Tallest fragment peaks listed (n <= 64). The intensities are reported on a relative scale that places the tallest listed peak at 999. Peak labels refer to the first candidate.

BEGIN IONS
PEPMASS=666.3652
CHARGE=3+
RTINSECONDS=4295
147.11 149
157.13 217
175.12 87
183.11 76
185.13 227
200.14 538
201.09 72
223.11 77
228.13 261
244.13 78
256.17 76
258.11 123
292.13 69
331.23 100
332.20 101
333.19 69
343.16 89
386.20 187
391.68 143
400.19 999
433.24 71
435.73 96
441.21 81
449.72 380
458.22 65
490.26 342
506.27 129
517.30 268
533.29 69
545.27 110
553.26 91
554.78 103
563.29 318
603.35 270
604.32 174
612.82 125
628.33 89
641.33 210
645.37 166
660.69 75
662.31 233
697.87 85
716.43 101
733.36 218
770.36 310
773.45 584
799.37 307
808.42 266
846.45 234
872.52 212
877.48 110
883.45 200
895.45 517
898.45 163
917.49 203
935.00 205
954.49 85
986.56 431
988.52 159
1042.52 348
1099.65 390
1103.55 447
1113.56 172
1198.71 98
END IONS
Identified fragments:
* 147.11 = y1 +K
* 332.20 = y3 +GQ
* 433.24 = y4 +T
* 490.26 = y5 +G
* 603.35 = y6 +L
* 716.43 = y7 +L
* 773.45 = y8 +G
* 872.52 = y9 +V
* 986.56 = y10 +N
* 1099.65 = y11 +L
* 1198.71 = y12 +V
* 877.48 = y17++
* 935.00 = y18++ +D
* 244.13 = b2 +KD
* 458.22 = b4 +VD
* 662.31 = b6 +GF
* 799.37 = b7 +H
* 400.19 = b7++
* 898.45 = b8 +V
* 449.72 = b8++
* 506.27 = b9++ +L
* 563.29 = b10++ +N
* 612.82 = b11++ +V
* 641.33 = b12++ +G
* 697.87 = b13++ +L
* 391.68 = b7-NH3++
* 441.21 = b8-NH3++
* 660.69 = prec-NH3+++
* 200.14 = internal LN-CO
* 228.13 = internal LN
Proposed peptide: KDVDGFHVLNVGLLGTGQK
Probability: 0.99
Alternative assignments: -
Modifications: none
Error: -0.2 ppm
Intensity explained: 56%
Observed mass: 1996.074 Da
Likely also present: ALAEQGAELAFSYQGEALK, charge 3, m/z 666.00; its peaks: b2 185.13, b3 256.17, y3 331.23, y5 517.30, y7 808.42, b9 883.45, y8 895.45, b10 954.49, y9 1042.52, y10 1113.56

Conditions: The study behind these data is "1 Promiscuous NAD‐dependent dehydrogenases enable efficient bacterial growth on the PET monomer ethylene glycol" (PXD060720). This sample is of Paracoccus denitrificans SD1 origin. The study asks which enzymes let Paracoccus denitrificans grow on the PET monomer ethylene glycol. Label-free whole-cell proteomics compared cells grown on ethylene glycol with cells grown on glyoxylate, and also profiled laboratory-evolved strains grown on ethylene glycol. Sample details: material: cells. The proteins were cleaved with trypsin. Instrument used: Orbitrap Exploris 480. Fragmentation used: HCD.